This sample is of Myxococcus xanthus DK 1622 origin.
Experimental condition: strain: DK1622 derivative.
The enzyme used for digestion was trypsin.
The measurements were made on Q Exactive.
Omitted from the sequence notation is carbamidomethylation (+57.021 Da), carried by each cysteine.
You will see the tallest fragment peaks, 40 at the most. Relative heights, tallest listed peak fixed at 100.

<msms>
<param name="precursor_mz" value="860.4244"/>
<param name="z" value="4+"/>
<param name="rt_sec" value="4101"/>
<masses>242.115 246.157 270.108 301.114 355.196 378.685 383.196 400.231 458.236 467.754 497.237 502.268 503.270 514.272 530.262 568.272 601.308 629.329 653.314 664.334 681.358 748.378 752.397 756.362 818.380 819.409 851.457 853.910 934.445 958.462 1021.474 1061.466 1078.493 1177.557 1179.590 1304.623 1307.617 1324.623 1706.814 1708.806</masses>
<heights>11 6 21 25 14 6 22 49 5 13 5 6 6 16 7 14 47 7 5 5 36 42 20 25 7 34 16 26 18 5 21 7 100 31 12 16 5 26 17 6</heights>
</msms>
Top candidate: ANDPVALAVTASSLGTTYPDGLFVGSDAFSNPQR (almost certain, 99%)
Mods: none
Monoisotopic mass: 3437.6739 Da
Share of listed intensity explained: 83%
Order taken from the database: A1-D3, P4-V5, T10-Y18, P19-L22, P32-R34
Fragment assignments:
1078.49 → y10
400.23 → y3
601.31 → y5
748.38 → y6
681.36 → b7
819.41 → y7
1177.56 → y11
1324.62 → y12
853.91 → y16^2
301.11 → b3
383.20 → int. DPVA
1021.47 → y9
270.11 → int. PDG
752.40 → b8
934.45 → y8
1706.81 → y16
851.46 → b9
514.27 → y4
568.27 → b6
1179.59 → b13-H2O
1061.47 → y10-NH3
629.33 → int. PDGLFV
530.26 → int. PDGLF
497.24 → b5
664.33 → b7-NH3
1307.62 → y12-NH3